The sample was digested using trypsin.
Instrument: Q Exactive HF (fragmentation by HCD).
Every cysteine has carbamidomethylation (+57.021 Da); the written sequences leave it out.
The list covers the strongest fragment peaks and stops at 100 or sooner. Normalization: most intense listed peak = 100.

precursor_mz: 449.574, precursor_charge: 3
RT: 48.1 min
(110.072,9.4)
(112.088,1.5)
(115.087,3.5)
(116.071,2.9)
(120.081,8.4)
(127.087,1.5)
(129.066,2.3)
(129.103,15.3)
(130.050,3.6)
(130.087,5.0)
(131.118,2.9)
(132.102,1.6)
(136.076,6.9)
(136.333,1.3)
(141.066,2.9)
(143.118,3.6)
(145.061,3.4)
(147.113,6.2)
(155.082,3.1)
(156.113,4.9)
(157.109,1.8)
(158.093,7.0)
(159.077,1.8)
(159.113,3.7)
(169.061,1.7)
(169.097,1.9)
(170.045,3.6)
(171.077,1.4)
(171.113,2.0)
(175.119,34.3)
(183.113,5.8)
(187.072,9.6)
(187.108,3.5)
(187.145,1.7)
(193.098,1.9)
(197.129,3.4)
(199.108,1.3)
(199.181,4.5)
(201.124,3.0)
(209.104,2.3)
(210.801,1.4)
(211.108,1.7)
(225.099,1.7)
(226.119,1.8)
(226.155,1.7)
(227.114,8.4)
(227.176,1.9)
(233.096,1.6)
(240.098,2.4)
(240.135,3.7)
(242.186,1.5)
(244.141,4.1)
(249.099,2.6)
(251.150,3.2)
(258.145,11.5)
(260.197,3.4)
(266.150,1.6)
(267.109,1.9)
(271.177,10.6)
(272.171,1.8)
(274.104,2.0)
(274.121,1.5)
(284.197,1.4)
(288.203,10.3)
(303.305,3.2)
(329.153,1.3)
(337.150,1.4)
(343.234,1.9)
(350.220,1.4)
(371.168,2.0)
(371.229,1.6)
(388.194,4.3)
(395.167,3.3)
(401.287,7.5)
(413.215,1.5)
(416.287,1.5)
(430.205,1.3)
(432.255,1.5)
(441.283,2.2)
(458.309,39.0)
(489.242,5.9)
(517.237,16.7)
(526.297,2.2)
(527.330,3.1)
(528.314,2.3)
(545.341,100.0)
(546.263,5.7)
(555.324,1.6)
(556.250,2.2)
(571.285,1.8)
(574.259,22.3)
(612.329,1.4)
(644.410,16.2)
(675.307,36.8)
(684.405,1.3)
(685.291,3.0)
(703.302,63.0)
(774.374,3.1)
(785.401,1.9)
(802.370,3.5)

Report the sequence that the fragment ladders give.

The precursor sits at m/z 449.574 with charge 3+, so the neutral mass is 1345.700 Da.

Take water plus a proton (19.018) as the start and read the y series from the C-terminus:
y1 175.119: +156.101 = R
y2 288.203: +113.084 = L/I
y3 401.287: +113.084 = L/I
y4 458.309: +57.022 = G
y5 545.341: +87.032 = S
y6 644.410: +99.069 = V
Gap between the last y ion and the whole peptide (MH+): 702.30 = unidentified residues

b series (read from the N-terminus; start 1.007, a proton):
b2 244.141: +243.134 = a gap that fits D + K, or R + S (order open)
b4 388.194: +144.053 = a gap that fits G + S (order open)
b5 517.237: +129.043 = E
b6 574.259: +57.022 = G
b7 703.302: +129.043 = E
b8 802.370: +99.068 = V

Reading, N- to C-terminus: [243.134 Da][144.053 Da]EGEVSGLLR (unresolved stretches are given as masses). L is written for L/I.

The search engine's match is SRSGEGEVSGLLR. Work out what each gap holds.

The gap of 243.134 is SR, calculated 243.133.
The gap of 144.053 is SG, calculated 144.053.
Peptide mass: 1345.695 Da (calculated).

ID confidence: 99%
Matched peaks:
m/z 112.088: immonium R-NH3
m/z 143.118: int GL-CO
m/z 145.061: int SG
m/z 157.109: y1-H2O
m/z 158.093: y1-NH3
m/z 159.077: int GE-CO
m/z 159.113: int VS-CO
m/z 169.061: int GE-H2O
m/z 169.097: int VS-H2O
m/z 171.113: int GL
m/z 175.119: y1
m/z 187.072: int GE
m/z 187.108: int VS
m/z 199.181: int LL-CO
m/z 227.114: b2-NH3
m/z 227.176: int LL
m/z 240.135: int SGL-H2O
m/z 244.141: b2
m/z 258.145: int SGL
m/z 271.177: y2-NH3
m/z 274.104: int SGE
m/z 284.197: int GLL
m/z 288.203: y2
m/z 371.168: b4-NH3
m/z 371.229: int SGLL
m/z 388.194: b4
m/z 401.287: y3
m/z 430.205: int RSGE
m/z 441.283: y4-NH3
m/z 458.309: y4
m/z 489.242: a5
m/z 517.237: b5
m/z 527.330: y5-H2O
m/z 528.314: y5-NH3
m/z 545.341: y5
m/z 546.263: a6
m/z 556.250: b6-H2O
m/z 574.259: b6
m/z 644.410: y6
m/z 675.307: a7
m/z 685.291: b7-H2O
m/z 703.302: b7
m/z 774.374: a8
m/z 802.370: b8